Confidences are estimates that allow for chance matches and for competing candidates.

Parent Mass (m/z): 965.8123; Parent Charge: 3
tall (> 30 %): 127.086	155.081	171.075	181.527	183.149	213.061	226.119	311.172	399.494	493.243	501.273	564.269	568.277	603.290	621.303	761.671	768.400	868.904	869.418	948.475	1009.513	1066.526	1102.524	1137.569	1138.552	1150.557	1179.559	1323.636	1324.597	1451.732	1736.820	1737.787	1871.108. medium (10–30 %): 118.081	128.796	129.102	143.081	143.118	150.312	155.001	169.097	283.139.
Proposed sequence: GLTGPIGPP(ox)GPAGAP(ox)GDKGEAGPSGPP(ox)GPTGAR (confidence 0.30)
Measured neutral mass: 2894.415 Da
Ions assigned: a2 143.118, internal-GPA 226.119, internal-GPAG 283.139, b4-H2O 311.172, internal-PP(ox)GPAG 493.243, y5 501.273, y8 768.400, y19^2 868.904, y11 1009.513, y12 1066.526, y13 1137.569, y26^2 1150.557, y15 1323.636, y16 1451.732, y19 1736.820

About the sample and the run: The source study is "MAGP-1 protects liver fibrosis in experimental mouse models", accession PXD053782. The sample analysed here came from Mus musculus. Experimental condition: material: liver extracellular matrix scaffold; genotype: wild type (Mfap2+/+ littermate); treatment: carbon tetrachloride (CCl4) injection; time: 8 weeks of CCl4; extract: decellularized insoluble matrix, in-solution digest. Proteins were digested with trypsin. Fragmentation by HCD; spectra measured on LTQ Orbitrap Elite.